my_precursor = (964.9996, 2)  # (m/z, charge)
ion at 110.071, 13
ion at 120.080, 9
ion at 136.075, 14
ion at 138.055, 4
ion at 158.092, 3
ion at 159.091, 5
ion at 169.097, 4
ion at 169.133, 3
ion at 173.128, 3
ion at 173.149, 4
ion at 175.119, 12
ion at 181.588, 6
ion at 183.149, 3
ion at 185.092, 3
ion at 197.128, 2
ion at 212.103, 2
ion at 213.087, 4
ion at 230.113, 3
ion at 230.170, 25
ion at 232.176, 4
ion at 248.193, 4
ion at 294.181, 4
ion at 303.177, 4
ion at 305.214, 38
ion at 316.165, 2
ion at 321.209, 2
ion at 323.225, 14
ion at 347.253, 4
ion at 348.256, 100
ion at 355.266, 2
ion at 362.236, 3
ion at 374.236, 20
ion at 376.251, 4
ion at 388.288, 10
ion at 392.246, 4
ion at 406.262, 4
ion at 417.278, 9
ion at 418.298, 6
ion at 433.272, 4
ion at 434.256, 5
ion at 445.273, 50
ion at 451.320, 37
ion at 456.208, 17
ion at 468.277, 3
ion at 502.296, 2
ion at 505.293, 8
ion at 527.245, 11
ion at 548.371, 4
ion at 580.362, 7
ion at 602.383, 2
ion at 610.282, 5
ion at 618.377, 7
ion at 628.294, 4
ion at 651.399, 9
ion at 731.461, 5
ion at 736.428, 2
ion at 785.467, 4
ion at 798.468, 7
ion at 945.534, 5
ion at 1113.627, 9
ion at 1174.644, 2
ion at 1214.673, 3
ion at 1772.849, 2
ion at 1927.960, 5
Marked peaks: 120.08 = immonium F; 305.21 = whole tag; 316.17 = internal-PAF; 451.32 = y1; 456.21 = b1; 527.25 = b2; 580.36 = y2; 610.28 = b3-H2O; 628.29 = b3; 651.40 = y3; 798.47 = y4; 945.53 = y5; 1113.63 = y7; 1214.67 = y8
Assignment: (+304.21)-C(+47.98)ATSTPAFFAEK(+304.21) (0.90)
Mods: a TMTpro tag on the N-terminus, trioxidation on C1 and a TMTpro tag on K12
Theoretical neutral mass: 1927.9847 Da
Intensity explained: 28%
Bonds covered: 10 of 11
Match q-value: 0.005
Source protein: Annexin A1 (Anxa1, P10107)
Taxon: Mus musculus
Neutral mass: 1927.985 Da
Order not fixed by the main ion series: P6-A7

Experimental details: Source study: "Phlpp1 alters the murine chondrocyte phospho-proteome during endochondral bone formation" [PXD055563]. The sample comes from Mus musculus. Conditions of this sample: material: chondrocytes; extract: total protein (unenriched); fraction: 05. Enzymatic digestion was performed using trypsin. The mass spectrometer was Orbitrap Fusion Lumos.